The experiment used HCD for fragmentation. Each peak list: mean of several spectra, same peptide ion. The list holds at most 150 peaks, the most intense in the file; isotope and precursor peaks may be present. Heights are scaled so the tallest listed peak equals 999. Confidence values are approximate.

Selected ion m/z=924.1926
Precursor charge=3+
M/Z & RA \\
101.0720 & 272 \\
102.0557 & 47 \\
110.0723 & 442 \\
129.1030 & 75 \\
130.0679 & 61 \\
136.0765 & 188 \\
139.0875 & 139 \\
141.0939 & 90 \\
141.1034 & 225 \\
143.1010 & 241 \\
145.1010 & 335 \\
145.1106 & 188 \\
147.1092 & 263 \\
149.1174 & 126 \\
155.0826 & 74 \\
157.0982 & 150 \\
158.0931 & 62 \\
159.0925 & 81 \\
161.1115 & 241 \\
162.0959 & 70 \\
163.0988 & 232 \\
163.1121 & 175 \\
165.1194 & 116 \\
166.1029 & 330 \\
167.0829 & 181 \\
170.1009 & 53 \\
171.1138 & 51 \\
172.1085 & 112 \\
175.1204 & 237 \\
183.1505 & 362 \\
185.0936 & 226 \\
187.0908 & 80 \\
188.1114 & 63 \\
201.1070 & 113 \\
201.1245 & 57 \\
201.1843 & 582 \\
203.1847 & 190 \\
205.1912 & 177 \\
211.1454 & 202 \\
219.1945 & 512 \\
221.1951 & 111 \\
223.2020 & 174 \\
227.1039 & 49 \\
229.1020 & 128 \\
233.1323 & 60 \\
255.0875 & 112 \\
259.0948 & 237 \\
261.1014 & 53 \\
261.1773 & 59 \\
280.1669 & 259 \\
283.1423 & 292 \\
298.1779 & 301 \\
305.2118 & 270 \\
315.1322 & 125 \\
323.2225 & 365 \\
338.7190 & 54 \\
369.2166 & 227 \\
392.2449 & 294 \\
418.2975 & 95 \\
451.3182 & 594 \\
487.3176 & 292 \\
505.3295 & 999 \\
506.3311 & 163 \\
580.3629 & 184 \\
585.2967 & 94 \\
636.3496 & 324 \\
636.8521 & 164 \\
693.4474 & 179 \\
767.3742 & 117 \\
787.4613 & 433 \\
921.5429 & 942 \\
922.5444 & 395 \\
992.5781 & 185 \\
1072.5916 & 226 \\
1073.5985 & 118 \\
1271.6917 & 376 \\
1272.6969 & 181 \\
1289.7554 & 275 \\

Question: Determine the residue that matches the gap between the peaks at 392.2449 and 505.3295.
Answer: gap=113.0846; residue=leucine or isoleucine (L/I); residue mass=113.0841

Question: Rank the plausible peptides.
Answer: (itraq8)-SIPGQVADQAPLPSLAPMLEK(itraq8)
Est. probability: 99%
Next best: none in contention

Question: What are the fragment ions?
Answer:
mz,ion
101.0720,imm Q
102.0557,imm E
280.1669,internal-LPS-H2O
283.1423,internal-PGQ
298.1779,internal-LPS
305.2118,tag ion
315.1322,internal-ADQ
369.2166,internal-PSLA
392.2449,b1
451.3182,y1
487.3176,b2-H2O
505.3295,b2
506.3311,b2 13C
580.3629,y2
693.4474,y3
787.4613,b5
921.5429,y5
922.5444,y5 13C
992.5781,y6
1072.5916,b8
1073.5985,b8 13C
1271.6917,b10
1272.6969,b10 13C
1289.7554,y9